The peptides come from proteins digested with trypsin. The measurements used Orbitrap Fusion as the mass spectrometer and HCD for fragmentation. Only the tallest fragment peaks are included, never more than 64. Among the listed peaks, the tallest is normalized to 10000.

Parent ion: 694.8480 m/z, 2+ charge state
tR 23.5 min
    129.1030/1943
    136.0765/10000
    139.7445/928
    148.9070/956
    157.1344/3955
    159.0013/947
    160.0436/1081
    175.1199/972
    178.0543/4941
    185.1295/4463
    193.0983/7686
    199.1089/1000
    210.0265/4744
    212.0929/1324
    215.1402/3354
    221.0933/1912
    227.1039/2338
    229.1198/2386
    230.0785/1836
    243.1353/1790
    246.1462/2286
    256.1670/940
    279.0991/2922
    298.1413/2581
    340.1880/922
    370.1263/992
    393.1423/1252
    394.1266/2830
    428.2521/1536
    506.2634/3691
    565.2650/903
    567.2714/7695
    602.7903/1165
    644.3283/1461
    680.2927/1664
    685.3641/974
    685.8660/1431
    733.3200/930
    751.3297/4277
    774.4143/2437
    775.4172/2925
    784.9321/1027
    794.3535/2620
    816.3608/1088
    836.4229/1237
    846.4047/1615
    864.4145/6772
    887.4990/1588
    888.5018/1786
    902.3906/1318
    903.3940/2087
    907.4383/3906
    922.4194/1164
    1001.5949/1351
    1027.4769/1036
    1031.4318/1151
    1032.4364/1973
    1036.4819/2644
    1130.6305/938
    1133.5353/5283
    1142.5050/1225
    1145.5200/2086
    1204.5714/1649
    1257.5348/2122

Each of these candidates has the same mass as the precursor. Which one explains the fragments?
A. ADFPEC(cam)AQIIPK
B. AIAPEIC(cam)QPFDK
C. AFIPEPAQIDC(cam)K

Answer: B
For the b and y ions, the match counts are 2 for A, 10 for B and 0 for C.

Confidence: 99%
Ion assignments: 506.2634 is y(4); 794.3535 is y(6); 907.4383 is y(7); 1036.4819 is y(8); 1133.5353 is y(9); 567.2714 is y(9)^2; 1204.5714 is y(10); 602.7903 is y(10)^2; 185.1295 is b(2); 256.1670 is b(3); 129.1030 is y(1)-H2O; 157.1344 is a(2); 298.1413 is int. APE; 340.1880 is int. PEI